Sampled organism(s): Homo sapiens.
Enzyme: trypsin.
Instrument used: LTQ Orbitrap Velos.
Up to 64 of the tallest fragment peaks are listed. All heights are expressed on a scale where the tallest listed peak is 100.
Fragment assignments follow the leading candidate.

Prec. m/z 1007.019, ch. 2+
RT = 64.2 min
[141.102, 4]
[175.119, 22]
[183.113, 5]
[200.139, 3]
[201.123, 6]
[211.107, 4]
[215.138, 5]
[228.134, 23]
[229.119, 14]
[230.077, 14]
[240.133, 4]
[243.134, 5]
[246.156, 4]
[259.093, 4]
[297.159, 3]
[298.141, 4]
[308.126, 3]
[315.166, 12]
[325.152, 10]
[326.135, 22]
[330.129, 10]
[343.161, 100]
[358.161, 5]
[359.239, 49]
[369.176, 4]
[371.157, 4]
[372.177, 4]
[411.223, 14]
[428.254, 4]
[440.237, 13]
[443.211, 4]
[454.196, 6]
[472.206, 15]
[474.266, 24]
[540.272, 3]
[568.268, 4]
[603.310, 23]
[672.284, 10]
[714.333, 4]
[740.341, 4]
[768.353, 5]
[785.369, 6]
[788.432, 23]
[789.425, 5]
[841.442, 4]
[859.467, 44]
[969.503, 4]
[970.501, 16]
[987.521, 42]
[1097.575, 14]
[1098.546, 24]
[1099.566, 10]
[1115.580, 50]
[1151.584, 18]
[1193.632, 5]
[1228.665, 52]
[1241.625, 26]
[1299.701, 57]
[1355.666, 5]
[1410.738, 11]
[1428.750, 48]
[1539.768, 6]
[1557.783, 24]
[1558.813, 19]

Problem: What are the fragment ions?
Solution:
175.119 → y1+ +R
246.156 → y2+ +A
359.239 → y3+ +L
474.266 → y4+ +D
603.310 → y5+ +E
788.432 → y6+ +K[+57.0215]
859.467 → y7+ +A
987.521 → y8+ +Q
1115.580 → y9+ +Q
1228.665 → y10+ +L
1299.701 → y11+ +A
1428.750 → y12+ +E
1557.783 → y13+ +E
228.134 → b2+ +LN
343.161 → b3+ +D
714.333 → b6+ +LEE
785.369 → b7+ +A
1410.738 → b12+
1539.768 → b13+ +E
841.442 → y7-H2O+
969.503 → y8-H2O+
970.501 → y8-NH3+
1097.575 → y9-H2O+
1098.546 → y9-NH3+
211.107 → b2-NH3+
325.152 → b3-H2O+
326.135 → b3-NH3+
568.268 → b5-NH3+
200.139 → a2+
315.166 → a3+
201.123 → int(DL-CO)
215.138 → int(LE-CO)
229.119 → int(DL)
230.077 → int(ND)
243.134 → int(LE)
259.093 → int(EE)
330.129 → int(EEA)
358.161 → int(DLE)
372.177 → int(LEE)
443.211 → int(LEEA)
472.206 → int(NDLE)

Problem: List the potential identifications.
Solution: LNDLEEALQQAK[+57.0215]EDLAR
Certainty: high
Could also be: n/a

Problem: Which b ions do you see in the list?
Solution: b2, b3, b6, b7, b12 and b13.

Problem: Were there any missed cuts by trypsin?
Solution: None.